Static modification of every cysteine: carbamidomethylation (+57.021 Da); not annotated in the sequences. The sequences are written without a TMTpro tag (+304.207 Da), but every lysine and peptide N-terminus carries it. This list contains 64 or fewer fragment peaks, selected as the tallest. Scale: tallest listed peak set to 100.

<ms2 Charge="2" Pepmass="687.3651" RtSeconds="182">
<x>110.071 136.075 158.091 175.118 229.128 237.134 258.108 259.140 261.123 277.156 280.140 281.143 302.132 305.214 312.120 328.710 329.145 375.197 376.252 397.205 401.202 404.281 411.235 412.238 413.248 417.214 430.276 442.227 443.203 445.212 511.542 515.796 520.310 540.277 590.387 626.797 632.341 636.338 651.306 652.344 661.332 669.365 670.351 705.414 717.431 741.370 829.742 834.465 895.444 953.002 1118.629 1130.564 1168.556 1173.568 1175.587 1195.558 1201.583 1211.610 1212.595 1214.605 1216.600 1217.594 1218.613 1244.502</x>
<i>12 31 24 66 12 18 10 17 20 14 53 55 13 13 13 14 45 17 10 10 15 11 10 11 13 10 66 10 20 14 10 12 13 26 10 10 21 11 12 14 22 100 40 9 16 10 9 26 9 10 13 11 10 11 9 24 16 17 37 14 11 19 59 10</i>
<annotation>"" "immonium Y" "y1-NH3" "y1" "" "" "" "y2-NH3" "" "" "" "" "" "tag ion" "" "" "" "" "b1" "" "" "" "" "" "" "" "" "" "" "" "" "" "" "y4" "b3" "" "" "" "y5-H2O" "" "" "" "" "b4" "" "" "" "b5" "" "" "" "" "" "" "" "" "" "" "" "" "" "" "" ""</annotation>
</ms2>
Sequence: ATLDEYTTR
ID confidence: 99%
Lower-ranked matches: -
Modifications: only the fixed ones | Calculated mass: 1372.7159 Da | Precursor error: -0.2 ppm | Share of listed intensity explained: 19% | Cleavages seen: 5 of 8 | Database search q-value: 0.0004 | Protein: Nuclear respiratory factor 1 (NRF1, Q16656) | Order not fixed by the main ion series: T2-L3, Y6-T8

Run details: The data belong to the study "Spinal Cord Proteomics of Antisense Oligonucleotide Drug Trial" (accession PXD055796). Biological source: Homo sapiens. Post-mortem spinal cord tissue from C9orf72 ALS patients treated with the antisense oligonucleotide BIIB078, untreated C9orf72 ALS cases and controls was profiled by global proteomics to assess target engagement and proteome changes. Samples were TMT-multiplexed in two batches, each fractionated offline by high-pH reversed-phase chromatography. Digested with trypsin. Run on Orbitrap Astral, fragmented with HCD.